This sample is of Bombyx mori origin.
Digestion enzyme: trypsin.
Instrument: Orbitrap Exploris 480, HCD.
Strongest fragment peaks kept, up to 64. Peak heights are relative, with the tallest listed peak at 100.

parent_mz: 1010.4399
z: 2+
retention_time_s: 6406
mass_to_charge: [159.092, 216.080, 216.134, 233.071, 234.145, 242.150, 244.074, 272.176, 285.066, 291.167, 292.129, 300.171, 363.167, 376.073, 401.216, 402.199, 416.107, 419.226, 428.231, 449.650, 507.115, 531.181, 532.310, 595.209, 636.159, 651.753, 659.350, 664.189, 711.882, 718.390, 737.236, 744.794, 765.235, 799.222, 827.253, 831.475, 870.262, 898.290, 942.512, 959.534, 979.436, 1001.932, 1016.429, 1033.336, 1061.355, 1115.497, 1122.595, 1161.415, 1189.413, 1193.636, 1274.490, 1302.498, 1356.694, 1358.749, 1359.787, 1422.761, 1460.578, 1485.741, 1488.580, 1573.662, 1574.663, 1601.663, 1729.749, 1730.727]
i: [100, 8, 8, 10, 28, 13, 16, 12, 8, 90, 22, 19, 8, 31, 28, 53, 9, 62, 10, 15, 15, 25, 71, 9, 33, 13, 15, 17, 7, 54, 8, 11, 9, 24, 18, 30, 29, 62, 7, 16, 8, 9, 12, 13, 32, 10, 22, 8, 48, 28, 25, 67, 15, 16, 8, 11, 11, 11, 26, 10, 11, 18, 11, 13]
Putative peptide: unidentified